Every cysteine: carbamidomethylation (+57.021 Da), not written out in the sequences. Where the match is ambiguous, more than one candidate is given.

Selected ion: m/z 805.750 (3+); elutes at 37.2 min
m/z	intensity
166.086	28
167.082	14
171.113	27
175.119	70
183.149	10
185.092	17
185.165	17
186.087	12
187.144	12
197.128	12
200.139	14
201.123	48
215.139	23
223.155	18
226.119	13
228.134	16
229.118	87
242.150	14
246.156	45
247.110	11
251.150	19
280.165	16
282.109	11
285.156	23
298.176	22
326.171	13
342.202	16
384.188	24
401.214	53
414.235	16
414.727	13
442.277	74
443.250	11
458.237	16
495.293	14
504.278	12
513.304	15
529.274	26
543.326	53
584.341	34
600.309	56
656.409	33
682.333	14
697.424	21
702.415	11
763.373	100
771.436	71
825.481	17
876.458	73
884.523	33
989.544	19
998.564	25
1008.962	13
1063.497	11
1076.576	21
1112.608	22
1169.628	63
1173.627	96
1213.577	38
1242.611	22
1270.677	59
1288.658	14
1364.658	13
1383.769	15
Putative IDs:
#1 IGDKVALQGNMDPSILYAQPER [confident]
Modifications: none
Formula: C105H171N29O34S
Bonds covered: 16 of 21
Residues the ladder does not order: I1-G2, D3-K4, G9-M11, P20-E21
Annotation:
171.11,b2
175.12,y1
280.17,int PSI-H2O
298.18,int PSI
384.19,y3-NH3
401.21,y3
414.24,b4
495.29,b5-H2O
513.30,b5
529.27,y4
584.34,b6
600.31,y5
697.42,b7
763.37,y6
825.48,b8
876.46,y7
989.54,y8
1076.58,y9
1173.63,y10
1242.61,b12
1288.66,y11
Apparently also in the isolation window: VEITGNNIDITPGIR, charge 2, m/z 806.44; its peaks: b2 229.12, b3 342.20, y4 442.28, b4 443.25, y5 543.33, y6 656.41, y7 771.44, y8 884.52, y9 998.56, y10 1112.61, y11 1169.63, y12 1270.68

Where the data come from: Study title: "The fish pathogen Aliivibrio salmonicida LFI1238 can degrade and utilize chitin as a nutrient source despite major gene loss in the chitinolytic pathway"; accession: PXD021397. Source organism: Aliivibrio salmonicida LFI1238. Experimental condition: strain: LFI1238; medium: minimal medium with 1% beta-chitin as sole carbon source; time: mid-exponential phase. Proteins were subjected to digestion with trypsin. Acquisition: HCD on Q Exactive.